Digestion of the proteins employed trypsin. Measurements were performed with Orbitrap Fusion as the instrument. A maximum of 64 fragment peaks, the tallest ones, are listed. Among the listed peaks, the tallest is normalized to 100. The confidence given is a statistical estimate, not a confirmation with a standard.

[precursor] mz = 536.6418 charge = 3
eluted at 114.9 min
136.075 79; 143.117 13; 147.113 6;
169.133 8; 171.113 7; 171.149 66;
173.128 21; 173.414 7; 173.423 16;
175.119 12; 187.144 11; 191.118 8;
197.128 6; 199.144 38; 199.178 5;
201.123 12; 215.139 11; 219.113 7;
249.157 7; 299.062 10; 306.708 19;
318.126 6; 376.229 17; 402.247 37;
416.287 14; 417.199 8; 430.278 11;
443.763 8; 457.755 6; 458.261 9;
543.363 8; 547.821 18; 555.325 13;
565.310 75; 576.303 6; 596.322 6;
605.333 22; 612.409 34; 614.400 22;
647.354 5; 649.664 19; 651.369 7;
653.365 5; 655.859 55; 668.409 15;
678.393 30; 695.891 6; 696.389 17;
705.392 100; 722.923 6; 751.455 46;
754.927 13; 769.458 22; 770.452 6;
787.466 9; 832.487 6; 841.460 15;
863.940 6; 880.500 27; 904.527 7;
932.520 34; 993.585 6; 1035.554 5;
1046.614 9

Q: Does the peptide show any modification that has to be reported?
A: Negative.

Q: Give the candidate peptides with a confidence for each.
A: VVVTDTIEHAIALAR
Estimated confidence: 99%
Not ruled out: n/a

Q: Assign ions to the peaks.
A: a_2 171.15; int. VT-CO 173.13; y_1 175.12; int. TI-CO 187.14; int. TI-H2O 197.13; b_2 199.14; int. VT 201.12; int. TI 215.14; y_7++ 376.23; int. VTDT 417.20; y_4 430.28; y_5 543.36; y_10++ 547.82; y_11-H2O++ 596.32; y_11++ 605.33; y_6 614.40; y_12++ 655.86; y_13-H2O++ 696.39; y_13++ 705.39; y_7 751.46; y_14++ 754.93; y_8 880.50; y_9 993.59

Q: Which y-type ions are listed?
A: y1, y4, y5, y6, y7, y8, y9, y10, y11, y12, y13 and y14.

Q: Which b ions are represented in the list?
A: b2.

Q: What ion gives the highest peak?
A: m/z 705.392 represents y_13++, namely the last 13 residues (VTDTIEHAIALAR), charge 2+.